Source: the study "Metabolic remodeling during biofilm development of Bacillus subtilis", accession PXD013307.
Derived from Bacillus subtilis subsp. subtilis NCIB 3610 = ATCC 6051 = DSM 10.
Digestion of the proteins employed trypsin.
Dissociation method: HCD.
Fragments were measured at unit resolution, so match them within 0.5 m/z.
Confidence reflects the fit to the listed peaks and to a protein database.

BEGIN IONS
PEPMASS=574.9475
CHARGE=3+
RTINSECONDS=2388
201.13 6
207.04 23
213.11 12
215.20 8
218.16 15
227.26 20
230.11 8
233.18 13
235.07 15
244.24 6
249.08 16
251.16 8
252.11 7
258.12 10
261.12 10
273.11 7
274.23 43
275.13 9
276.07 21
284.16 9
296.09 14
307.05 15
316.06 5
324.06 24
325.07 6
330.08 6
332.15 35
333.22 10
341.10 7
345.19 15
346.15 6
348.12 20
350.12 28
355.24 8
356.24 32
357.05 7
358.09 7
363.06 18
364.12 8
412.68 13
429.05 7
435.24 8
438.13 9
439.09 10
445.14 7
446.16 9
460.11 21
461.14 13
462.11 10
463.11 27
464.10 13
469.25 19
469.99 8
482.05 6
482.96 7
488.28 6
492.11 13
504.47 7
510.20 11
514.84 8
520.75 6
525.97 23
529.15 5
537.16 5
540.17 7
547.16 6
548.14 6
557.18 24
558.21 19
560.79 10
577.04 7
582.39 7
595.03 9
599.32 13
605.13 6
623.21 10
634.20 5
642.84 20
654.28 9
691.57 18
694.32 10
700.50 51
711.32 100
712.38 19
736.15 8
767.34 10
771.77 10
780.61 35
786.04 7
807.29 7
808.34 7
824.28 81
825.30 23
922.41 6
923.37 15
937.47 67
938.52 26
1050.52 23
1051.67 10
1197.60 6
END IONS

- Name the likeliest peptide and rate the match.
  YC[Carbamidomethyl]DSFIILHNGEVR
Confidence in the match: 0.99
Other candidates: -

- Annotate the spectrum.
  m/z 711.32: y6
m/z 824.28: y7
m/z 937.47: y8
m/z 700.50: y12(2+)
m/z 274.23: y2
m/z 780.61: y13(2+)
m/z 356.24: y6(2+)
m/z 938.52: y8 13C
m/z 557.18: y5-NH3
m/z 324.06: b2
m/z 525.97: y9(2+) or b4
m/z 825.30: y7 13C
m/z 1050.52: y9
m/z 460.11: y4
m/z 642.84: y11(2+)
m/z 712.38: y6 13C
m/z 469.25: y8(2+)
m/z 296.09: a2
m/z 599.32: y10(2+)
m/z 412.68: y7(2+)
m/z 694.32: y6-NH3
m/z 1051.67: y9 13C
m/z 439.09: b3
m/z 1197.60: y10

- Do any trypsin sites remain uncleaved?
  None.

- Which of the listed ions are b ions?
  b2 and b3.

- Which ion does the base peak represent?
  It is y6 at m/z 711.32: the last 6 residues (HNGEVR), charge 1+.